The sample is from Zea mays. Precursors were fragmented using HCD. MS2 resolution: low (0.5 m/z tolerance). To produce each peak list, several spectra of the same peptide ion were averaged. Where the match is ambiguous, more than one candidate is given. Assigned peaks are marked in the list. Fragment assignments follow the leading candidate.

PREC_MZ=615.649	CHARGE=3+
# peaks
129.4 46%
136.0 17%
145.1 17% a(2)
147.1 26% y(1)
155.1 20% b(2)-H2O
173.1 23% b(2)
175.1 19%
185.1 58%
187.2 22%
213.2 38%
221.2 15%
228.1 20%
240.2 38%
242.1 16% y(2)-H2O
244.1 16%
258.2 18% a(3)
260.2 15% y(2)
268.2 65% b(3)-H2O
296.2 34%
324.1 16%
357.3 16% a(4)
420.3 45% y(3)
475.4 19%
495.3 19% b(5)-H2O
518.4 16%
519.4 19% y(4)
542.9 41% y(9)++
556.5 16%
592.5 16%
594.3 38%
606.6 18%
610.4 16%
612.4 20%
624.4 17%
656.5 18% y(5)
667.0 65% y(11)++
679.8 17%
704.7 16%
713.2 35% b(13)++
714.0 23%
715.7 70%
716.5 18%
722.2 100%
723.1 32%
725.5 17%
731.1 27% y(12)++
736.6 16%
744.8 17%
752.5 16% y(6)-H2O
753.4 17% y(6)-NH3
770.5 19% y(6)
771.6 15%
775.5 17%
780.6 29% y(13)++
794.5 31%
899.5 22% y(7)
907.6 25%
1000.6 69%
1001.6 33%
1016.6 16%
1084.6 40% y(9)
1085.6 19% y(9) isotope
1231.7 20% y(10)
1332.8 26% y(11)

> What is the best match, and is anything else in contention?
ATLVQTFGQENHVC[Carbamidomethyl]LK
Match confidence: very strong

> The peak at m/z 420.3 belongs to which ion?
The annotation at m/z 420.3 is y(3), which stands for the last 3 residues (CLK), charge 1+.

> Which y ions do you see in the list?
y1, y2, y3, y4, y5, y6, y7, y9, y10, y11, y12 and y13.

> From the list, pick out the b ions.
b2 and b13.